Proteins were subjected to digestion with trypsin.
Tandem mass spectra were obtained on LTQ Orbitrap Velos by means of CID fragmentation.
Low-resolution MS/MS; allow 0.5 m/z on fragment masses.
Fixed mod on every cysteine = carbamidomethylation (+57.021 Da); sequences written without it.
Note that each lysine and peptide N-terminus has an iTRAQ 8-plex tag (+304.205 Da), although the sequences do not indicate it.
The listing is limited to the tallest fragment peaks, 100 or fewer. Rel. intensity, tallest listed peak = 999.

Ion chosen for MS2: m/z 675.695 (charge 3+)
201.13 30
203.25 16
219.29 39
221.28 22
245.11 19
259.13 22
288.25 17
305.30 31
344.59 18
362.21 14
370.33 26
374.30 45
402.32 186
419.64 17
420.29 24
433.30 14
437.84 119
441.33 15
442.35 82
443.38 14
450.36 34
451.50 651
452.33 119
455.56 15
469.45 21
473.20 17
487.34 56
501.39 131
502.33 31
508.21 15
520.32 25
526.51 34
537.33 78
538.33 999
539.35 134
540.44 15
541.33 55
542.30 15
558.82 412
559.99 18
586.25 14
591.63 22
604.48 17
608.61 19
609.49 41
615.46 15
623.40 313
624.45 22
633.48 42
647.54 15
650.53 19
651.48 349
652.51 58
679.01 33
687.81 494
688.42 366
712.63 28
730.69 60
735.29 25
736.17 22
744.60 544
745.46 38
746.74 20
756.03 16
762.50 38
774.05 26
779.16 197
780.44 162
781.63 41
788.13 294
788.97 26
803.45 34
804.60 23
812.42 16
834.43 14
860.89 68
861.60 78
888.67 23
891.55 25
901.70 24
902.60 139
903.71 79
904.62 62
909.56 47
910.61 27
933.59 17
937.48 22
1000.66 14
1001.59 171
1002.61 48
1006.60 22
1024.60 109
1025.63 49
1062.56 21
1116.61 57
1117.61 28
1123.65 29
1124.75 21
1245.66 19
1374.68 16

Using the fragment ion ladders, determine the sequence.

The neutral mass of the precursor (m/z 675.695, 3+) is 2024.063 Da.

From the C-terminus, the y series, with water plus one proton (19.018) as its origin:
y1 451.50: +432.48 = K(+304.21)
y2 538.33: +86.83 = S
y3 651.48: +113.15 = L/I
y4 780.44: +128.96 = E
y5 909.56: +129.12 = E
y6 1024.60: +115.04 = D
y7 1123.65: +99.05 = V
The last y ion falls 901.42 short of MH+, which corresponds to an unresolved gap

b series (read from the N-terminus; start 1.007, a proton):
b1 442.35: +441.34 = H with the terminal +304.21
b2 541.33: +98.98 = V
b3 688.42: +147.09 = possibly F, or M(+15.99)
b4 803.45: +115.03 = D
b5 902.60: +99.15 = V
b6 1001.59: +98.99 = V
b7 1116.61: +115.02 = D
b8 1245.66: +129.05 = E
b9 1374.68: +129.02 = E
Subtract the last b ion from the whole peptide (MH+, less water): 632.38 = an unresolved gap

These singly charged ions give only part of the sequence: HV<gap 147.09>DVVDEELSK. I and L are not distinguished.

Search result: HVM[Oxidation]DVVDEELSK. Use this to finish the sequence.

M[Oxidation] weighs 147.035, for the gap of 147.09.
The whole peptide comes to 2024.071 Da, against 2024.063 measured.

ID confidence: 99%
Fragment assignments:
402.32,b4^2
442.35,b1
443.38,b1 M+1
451.50,y1
452.33,y1 M+1
501.39,b6^2
538.33,y2
539.35,y2 M+1
541.33,b2
542.30,b2 M+1
558.82,b7^2
623.40,b8^2
633.48,y3-H2O
651.48,y3
652.51,y3 M+1
687.81,b9^2
688.42,b3
744.60,b10^2
762.50,y4-H2O
779.16,b11-H2O^2
780.44,y4
781.63,y4 M+1
788.13,b11^2
803.45,b4
804.60,b4 M+1
891.55,y5-H2O
902.60,b5
903.71,b5 M+1
909.56,y5
910.61,y5 M+1
1001.59,b6
1002.61,b6 M+1
1006.60,y6-H2O
1024.60,y6
1025.63,y6 M+1
1116.61,b7
1117.61,b7 M+1
1123.65,y7
1124.75,y7 M+1
1245.66,b8
1374.68,b9